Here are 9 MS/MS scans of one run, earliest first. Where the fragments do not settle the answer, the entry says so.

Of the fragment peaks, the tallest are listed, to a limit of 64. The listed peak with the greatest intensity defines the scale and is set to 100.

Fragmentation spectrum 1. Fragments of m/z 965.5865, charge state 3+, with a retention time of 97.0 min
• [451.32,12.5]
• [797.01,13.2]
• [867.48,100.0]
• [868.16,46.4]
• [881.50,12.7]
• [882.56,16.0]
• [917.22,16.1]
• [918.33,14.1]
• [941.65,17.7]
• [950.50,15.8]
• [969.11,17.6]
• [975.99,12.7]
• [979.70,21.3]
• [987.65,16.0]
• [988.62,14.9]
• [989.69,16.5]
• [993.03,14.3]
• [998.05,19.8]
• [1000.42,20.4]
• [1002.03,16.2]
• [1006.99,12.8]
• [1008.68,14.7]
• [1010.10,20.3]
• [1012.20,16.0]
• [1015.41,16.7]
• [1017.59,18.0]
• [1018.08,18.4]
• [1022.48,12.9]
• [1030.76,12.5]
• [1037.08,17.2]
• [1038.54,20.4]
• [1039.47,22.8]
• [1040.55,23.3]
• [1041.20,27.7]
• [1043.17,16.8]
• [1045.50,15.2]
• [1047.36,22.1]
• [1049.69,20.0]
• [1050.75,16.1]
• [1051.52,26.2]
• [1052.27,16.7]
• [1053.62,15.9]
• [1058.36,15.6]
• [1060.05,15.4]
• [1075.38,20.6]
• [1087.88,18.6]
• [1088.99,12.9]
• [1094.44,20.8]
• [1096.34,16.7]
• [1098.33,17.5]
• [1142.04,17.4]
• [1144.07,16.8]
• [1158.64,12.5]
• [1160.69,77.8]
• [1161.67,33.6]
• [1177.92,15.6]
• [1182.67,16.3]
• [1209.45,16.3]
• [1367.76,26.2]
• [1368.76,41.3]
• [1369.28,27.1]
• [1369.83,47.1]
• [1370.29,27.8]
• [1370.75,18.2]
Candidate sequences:
1) (tmtpro)-LITINQQWK(tmtpro)PIEELQK(tmtpro) with an M+1 precursor, probable, 95%
2) (tmtpro)-LITIN(deam)QQWK(tmtpro)PIEELQK(tmtpro), unlikely, 5%
The 1 Da shift has two readings: isotope or deamidation.
Monoisotopic mass: 2892.7258 Da
Fragment ions (first sequence):
451.32: y1
797.01: y8²⁺
867.48: b9²⁺
950.50: y5
987.65: b6
1018.08: y11²⁺
1037.08: b12²⁺
1075.38: y12²⁺
1160.69: y7
1161.67: y7 isotope

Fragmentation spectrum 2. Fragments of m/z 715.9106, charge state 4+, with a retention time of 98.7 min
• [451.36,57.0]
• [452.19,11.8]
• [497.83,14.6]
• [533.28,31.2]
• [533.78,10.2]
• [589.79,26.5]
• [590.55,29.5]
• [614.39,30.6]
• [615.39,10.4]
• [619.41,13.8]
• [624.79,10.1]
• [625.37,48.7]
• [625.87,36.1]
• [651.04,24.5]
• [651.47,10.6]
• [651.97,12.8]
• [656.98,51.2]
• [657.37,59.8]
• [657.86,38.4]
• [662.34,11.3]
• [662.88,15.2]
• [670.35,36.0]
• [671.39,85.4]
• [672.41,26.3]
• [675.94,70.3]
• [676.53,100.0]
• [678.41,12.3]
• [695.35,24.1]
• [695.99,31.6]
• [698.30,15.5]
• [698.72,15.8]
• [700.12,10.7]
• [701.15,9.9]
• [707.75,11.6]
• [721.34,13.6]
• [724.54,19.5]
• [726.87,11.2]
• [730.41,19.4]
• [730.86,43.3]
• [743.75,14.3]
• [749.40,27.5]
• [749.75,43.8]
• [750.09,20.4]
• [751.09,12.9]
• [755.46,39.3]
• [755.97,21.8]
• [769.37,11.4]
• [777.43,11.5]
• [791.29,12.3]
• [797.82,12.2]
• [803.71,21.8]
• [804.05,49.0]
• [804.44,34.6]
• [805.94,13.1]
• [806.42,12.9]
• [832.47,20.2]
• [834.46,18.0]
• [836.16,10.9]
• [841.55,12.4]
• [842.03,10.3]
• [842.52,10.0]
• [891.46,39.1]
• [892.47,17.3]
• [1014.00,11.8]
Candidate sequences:
1) (tmtpro)-TVENFVALATGEK(tmtpro)GYGYK(tmtpro) with an M+1 precursor, probable, 95%
Monoisotopic mass: 2858.6000 Da
Fragment ions:
451.36: y1
452.19: y1 isotope
614.39: y2
615.39: y2 isotope
625.37: b9²⁺
671.39: y3
672.41: y3 isotope
675.94: b10²⁺
730.41: b4-H2O
805.94: y9²⁺
834.46: y4
841.55: y10²⁺
891.46: y5
892.47: y5 isotope

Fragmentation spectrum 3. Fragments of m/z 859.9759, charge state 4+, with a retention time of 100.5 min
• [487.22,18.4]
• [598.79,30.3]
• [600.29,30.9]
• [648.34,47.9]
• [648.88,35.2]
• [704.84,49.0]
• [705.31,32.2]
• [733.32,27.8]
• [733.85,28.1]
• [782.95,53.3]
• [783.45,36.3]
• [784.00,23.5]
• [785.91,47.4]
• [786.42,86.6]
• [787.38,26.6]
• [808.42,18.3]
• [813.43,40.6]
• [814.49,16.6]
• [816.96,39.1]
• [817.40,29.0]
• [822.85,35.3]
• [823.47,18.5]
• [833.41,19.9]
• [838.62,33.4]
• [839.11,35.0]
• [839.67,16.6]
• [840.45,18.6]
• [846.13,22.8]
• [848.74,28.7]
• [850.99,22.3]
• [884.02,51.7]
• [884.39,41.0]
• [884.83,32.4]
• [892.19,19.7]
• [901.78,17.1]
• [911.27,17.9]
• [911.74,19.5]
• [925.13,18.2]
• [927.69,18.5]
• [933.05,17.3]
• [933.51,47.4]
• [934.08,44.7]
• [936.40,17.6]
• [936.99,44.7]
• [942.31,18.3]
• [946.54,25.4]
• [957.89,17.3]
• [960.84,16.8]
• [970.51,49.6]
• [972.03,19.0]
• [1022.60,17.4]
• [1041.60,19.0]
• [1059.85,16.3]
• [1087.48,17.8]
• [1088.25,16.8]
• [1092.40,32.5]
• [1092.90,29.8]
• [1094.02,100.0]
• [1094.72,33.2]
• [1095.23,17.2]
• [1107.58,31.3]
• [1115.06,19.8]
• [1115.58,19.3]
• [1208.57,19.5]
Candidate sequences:
1) (tmtpro)-K(tmtpro)LGC(cam)EVLGVSVDSQFTHLAWINTPR with an M+1 precursor, likely, 70%
2) (tmtpro)-K(tmtpro)LGC(cam)EVLGVSVDSQ(deam)FTHLAWINTPR, unlikely, 10%
The 1 Da shift has two readings: isotope or deamidation.
Fragment ions (first sequence):
487.22: y4
598.79: b5²⁺
600.29: y5
648.34: b6²⁺
704.84: b7²⁺
733.32: b8²⁺ or y12-H2O²⁺
782.95: b9²⁺
785.91: y13²⁺
786.42: y6
787.38: y6 isotope
840.45: y7-NH3
933.51: b12²⁺
936.40: y16²⁺
970.51: y8
1107.58: y9
1115.06: b15²⁺
1208.57: y10

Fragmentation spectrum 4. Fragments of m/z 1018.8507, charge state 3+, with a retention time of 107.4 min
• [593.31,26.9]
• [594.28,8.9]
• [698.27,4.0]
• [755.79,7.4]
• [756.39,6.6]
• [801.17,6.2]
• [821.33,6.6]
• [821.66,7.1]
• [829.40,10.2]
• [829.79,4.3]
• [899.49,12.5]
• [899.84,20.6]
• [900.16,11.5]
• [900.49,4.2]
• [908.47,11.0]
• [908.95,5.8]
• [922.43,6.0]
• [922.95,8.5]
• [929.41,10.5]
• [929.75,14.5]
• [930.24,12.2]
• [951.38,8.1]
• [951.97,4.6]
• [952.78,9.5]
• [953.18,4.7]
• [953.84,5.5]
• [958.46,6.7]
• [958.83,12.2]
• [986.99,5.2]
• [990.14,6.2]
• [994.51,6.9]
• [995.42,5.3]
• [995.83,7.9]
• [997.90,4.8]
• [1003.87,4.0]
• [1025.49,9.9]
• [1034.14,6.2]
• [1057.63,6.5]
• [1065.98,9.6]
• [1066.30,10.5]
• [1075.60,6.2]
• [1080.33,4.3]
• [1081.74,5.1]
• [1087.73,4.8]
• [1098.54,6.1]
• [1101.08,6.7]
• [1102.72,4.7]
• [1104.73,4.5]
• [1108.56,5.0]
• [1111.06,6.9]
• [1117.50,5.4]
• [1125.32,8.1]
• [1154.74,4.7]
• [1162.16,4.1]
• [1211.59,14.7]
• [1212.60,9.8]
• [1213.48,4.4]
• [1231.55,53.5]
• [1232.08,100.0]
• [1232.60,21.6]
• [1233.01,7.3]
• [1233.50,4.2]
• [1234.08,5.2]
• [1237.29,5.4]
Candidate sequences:
1) (tmtpro)-HYLM(ox)WGLSSDFWGEK(tmtpro)PNLSY, likely, 80%
Fragment ions:
593.31: y5
594.28: y5 isotope
829.40: b11²⁺
908.47: y13-H2O²⁺
922.43: b12²⁺
929.75: b18³⁺
951.38: b13²⁺
958.83: b19³⁺
1025.49: y6
1108.56: b6
1154.74: y7
1211.59: y8
1212.60: y8 isotope
1232.08: b15²⁺

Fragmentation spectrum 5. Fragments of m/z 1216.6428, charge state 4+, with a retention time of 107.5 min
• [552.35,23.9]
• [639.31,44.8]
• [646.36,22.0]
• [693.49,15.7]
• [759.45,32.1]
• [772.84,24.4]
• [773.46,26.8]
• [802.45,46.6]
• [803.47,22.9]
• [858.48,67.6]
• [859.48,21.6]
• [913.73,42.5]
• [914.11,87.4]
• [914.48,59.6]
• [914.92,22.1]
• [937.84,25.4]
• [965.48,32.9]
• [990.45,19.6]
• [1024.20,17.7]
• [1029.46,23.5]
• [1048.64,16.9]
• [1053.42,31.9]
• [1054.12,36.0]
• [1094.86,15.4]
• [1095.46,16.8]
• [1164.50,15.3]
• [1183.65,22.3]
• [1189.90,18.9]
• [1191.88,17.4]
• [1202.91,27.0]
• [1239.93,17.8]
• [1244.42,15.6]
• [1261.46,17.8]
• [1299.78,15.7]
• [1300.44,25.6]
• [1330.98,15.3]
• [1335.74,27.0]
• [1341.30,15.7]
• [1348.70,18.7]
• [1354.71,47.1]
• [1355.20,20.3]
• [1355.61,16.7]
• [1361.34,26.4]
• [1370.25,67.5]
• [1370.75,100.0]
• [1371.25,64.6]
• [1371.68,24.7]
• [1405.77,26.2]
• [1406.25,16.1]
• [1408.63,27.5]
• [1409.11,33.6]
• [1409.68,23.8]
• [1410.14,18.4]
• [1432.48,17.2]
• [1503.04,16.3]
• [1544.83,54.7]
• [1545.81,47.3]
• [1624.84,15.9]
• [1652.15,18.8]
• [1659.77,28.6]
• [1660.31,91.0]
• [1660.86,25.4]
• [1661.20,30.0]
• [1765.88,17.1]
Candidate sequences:
1) (tmtpro)-GQGVLVGNWTGDYQDGTAPYK(tmtpro)WTGSAPILQQYYSTK(tmtpro) with an M+1 precursor, possible, 60%
2) (tmtpro)-GQGVLVGNWTGDYQDGTAPYK(tmtpro)WTGSAPILQQ(deam)YYSTK(tmtpro), unlikely, 15%
3) (tmtpro)-GQGVLVGNWTGDYQ(deam)DGTAPYK(tmtpro)WTGSAPILQQYYSTK(tmtpro), unlikely, 5%
4) (tmtpro)-GQGVLVGNWTGDYQDGTAPYK(tmtpro)WTGSAPILQ(deam)QYYSTK(tmtpro), unlikely, 5%
Fragment ions (first sequence):
552.35: y2
639.31: y3
646.36: b4
759.45: b5
802.45: y4
803.47: y4 isotope
858.48: b6
859.48: b6 isotope
914.11: y18³⁺
965.48: y5
990.45: y21³⁺
1024.20: y15²⁺
1029.46: b8
1053.42: b18-H2O²⁺
1183.65: b20-H2O²⁺
1335.74: y30³⁺
1361.34: y18-H2O²⁺
1370.25: y18²⁺
1405.77: y19²⁺
1409.11: b21²⁺
1544.83: y10
1545.81: y10 isotope
1660.31: b26²⁺

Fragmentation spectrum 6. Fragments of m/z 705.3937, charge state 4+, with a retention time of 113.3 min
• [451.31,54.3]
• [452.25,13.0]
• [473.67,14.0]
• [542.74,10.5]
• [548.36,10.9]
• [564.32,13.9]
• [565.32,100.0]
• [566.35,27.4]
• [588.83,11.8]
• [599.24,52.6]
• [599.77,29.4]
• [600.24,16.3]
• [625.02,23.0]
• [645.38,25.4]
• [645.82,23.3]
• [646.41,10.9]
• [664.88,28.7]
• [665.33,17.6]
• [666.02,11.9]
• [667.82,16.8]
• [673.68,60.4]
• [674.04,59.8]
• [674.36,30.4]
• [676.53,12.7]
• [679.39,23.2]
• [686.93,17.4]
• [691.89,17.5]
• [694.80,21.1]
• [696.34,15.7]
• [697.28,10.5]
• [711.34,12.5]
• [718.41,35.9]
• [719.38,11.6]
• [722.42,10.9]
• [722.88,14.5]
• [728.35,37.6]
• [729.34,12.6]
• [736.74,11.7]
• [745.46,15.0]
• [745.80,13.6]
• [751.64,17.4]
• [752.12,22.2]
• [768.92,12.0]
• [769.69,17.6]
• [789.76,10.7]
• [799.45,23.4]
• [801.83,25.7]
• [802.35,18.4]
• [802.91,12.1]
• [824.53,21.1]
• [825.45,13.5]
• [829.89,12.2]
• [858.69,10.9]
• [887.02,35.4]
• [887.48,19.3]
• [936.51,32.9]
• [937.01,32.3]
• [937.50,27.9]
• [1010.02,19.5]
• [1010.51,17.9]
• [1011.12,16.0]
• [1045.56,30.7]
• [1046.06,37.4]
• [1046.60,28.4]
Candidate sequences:
1) (tmtpro)-HYLPLSSILDTLDVM(ox)AYNK(tmtpro) with an M+1 precursor, confident, 99%
Monoisotopic mass: 2816.5279 Da
Fragment ions:
451.31: y1
452.25: y1 isotope
548.36: y2-NH3
565.32: y2
566.35: y2 isotope
664.88: b9²⁺
711.34: y3-NH3
718.41: b3
719.38: b3 isotope
722.42: b10²⁺
728.35: y3
729.34: y3 isotope
745.46: y10²⁺
799.45: y4
801.83: y11²⁺
858.69: y12²⁺
887.02: b13²⁺
936.51: b14²⁺
1010.02: b15²⁺
1045.56: y6

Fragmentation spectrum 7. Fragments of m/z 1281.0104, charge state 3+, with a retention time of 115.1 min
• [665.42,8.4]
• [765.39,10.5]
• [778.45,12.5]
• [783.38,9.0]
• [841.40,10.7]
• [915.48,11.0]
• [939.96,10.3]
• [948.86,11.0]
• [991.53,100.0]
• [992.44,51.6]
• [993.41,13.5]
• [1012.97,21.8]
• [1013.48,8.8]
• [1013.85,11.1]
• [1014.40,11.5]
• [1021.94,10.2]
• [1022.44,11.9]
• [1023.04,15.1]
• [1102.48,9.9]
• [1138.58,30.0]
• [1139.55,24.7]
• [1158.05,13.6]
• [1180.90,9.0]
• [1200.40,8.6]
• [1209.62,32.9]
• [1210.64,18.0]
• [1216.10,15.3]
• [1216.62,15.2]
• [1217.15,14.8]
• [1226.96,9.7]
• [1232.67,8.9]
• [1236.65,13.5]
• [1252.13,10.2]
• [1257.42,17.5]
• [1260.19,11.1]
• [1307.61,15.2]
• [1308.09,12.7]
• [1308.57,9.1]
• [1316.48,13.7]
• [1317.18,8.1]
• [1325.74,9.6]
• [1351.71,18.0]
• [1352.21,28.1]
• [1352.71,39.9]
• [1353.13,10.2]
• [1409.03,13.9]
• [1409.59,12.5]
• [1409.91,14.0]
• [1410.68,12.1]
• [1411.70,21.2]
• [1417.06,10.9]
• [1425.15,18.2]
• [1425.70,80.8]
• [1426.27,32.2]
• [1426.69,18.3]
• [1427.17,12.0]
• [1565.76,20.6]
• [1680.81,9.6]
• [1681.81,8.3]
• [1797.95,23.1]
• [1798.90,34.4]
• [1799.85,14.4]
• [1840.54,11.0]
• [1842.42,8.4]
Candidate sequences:
1) (tmtpro)-FNVLHWHIVDDQ(deam)SFPYQSIAFPELSNK(tmtpro), possible, 50%
2) (tmtpro)-FNVLHWHIVDDQSFPYQ(deam)SIAFPELSNK(tmtpro), unlikely, 30%
The peaks do not settle the modification site.
Fragment ions (first sequence):
665.42: b3
765.39: y4
778.45: b4
783.38: b10²⁺
915.48: b5
939.96: b13-H2O²⁺
948.86: b13²⁺
991.53: y6
992.44: y6 isotope
1013.48: b14-H2O²⁺
1022.44: b14²⁺
1138.58: y7
1139.55: y7 isotope
1209.62: y8
1216.62: b17²⁺
1260.19: b18²⁺
1307.61: b19-H2O²⁺
1316.48: b19²⁺
1351.71: b8
1352.21: b20²⁺
1425.70: b21²⁺
1565.76: b10
1680.81: b11
1681.81: b11 isotope
1797.95: y13

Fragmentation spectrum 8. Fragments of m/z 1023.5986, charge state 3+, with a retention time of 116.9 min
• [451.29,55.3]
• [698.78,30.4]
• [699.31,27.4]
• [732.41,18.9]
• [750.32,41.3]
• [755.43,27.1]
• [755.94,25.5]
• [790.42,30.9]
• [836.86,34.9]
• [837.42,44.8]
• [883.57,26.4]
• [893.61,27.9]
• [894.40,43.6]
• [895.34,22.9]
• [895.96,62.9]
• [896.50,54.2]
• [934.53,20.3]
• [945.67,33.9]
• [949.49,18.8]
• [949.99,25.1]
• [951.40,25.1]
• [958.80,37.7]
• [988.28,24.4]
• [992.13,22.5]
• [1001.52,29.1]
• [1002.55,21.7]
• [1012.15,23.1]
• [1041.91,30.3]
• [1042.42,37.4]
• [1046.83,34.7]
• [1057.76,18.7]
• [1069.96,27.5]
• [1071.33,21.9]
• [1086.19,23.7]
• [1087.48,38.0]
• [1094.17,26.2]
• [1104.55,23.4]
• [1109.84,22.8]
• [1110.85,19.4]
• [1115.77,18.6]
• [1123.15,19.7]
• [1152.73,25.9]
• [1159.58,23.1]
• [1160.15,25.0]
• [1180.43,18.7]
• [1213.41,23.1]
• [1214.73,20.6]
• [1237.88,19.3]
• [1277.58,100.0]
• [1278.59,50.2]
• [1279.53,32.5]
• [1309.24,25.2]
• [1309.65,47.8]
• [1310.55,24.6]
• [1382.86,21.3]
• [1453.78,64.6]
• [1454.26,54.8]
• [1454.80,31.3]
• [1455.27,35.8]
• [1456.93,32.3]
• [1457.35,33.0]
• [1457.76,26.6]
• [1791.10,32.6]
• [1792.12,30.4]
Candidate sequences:
1) (tmtpro)-AVC(cam)DNSLNVPDDILQLLK(tmtpro)K(tmtpro) with an M+1 precursor, confident, 98%
Monoisotopic mass: 3066.7569 Da
Fragment ions:
451.29: y1
732.41: b4-H2O or y7²⁺
750.32: b4
883.57: y2
895.96: y10²⁺
934.53: b6-NH3
945.67: y11²⁺
951.40: b6
1109.84: y4
1110.85: y4 isotope
1160.15: y15²⁺
1237.88: y5
1277.58: b9
1278.59: b9 isotope
1309.65: b18²⁺
1791.10: y10
1792.12: y10 isotope

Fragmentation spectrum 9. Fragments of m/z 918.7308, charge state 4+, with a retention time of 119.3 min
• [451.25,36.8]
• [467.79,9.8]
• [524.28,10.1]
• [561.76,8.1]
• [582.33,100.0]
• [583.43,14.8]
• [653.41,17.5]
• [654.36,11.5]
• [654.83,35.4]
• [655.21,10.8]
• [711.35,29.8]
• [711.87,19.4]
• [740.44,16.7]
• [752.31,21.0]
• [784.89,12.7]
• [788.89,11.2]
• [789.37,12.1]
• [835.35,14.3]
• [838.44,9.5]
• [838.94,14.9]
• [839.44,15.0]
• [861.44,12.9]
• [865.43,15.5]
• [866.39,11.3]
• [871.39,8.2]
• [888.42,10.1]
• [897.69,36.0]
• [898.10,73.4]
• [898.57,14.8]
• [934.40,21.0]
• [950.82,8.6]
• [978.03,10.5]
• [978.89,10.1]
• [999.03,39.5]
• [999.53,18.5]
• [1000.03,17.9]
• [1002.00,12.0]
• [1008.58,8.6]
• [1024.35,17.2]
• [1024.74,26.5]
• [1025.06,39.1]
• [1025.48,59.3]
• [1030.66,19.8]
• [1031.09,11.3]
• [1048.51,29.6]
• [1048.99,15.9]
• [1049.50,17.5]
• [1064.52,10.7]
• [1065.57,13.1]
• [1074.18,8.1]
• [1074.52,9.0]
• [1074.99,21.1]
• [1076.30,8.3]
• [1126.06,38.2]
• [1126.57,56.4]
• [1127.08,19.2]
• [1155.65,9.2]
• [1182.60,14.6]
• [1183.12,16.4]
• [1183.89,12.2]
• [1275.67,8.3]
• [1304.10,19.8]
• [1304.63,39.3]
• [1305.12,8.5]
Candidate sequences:
1) (tmtpro)-DGFQLSLGN(deam)ALFTDLVVDVQDTFMSAMK(tmtpro), probable, 95%
Monoisotopic mass: 3670.8760 Da
Fragment ions:
451.25: y1
582.33: y2
583.43: y2 isotope
653.41: y3
654.83: b10²⁺
740.44: y4
752.31: b4
865.43: b5
871.39: y5
934.40: b6-H2O
999.03: b16²⁺
1002.00: y15²⁺
1048.51: b17²⁺ or b7-NH3
1065.57: b7
1126.06: y17²⁺
1155.65: b19²⁺
1182.60: y18²⁺
1275.67: y20²⁺
1304.63: y21²⁺

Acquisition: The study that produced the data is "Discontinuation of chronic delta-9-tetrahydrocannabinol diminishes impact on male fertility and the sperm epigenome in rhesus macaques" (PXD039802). Organism of origin: Macaca mulatta. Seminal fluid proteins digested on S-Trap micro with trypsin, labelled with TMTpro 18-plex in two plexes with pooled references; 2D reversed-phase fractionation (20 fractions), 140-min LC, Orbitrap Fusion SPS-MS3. Digestion enzyme: trypsin. Spectrometer: Orbitrap Fusion. Fragment tolerance: 0.5 m/z.